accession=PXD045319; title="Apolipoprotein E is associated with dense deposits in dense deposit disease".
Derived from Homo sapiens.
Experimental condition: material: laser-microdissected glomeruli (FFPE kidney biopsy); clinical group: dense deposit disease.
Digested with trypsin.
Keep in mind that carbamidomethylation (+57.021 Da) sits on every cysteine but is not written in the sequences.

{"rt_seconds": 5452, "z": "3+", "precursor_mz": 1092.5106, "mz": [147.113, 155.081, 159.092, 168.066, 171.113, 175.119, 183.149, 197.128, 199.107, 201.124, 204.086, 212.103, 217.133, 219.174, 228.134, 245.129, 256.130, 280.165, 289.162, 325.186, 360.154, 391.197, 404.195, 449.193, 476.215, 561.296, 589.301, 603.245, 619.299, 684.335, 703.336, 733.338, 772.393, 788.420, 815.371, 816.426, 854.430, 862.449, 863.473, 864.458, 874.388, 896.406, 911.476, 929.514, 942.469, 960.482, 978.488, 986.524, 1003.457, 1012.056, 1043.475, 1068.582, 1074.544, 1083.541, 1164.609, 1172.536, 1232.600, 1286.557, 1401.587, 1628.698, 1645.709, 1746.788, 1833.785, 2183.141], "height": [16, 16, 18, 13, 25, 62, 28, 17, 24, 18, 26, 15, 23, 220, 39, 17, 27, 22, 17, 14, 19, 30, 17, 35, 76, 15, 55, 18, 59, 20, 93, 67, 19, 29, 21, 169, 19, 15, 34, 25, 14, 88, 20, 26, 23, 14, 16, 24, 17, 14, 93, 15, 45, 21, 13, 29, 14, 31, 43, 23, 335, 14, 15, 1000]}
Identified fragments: 175.119 is y1 +R, 289.162 is y2 +N, 449.193 is y3 +C, 619.299 is y5 +GL, 733.338 is y6 +N, 896.406 is y7 +Y, 1043.475 is y8 +F, 1286.557 is y10 +NE, 1401.587 is y11 +D, 1645.709 is y13 +PF, 1833.785 is y15 +ST, 199.107 is b2 +[+26.0157]-TA, 256.130 is b3 +G, 476.215 is b5 +YG, 589.301 is b6 +I, 703.336 is b7 +N, 816.426 is b8 +I, 929.514 is b9 +L, 986.524 is b10 +G, 1232.600 is b12 +MD, 1628.698 is y13-NH3, 171.113 is a2, 228.134 is a3, 201.124 is internal LS, 217.133 is internal PF-CO, 245.129 is internal PF, 360.154 is internal PFD, 391.197 is internal GYGI, 603.245 is internal PFDNE
ID: [+26.0157]-TAGYGINILGMDPLSTPFDNEFYNGLCNR, probability 0.90
Modifications: an acetaldehyde adduct on the N-terminus | Precursor error: +1.1 ppm | Share of listed intensity explained: 45% | Backbone bonds with an ion: 20 of 28 | Neutral mass: 3274.510 Da | Residues the ladder does not order: T1-A2, Y4-G5, M11-D12, P13-L14, S15-T16, P17-F18, N20-E21, G25-L26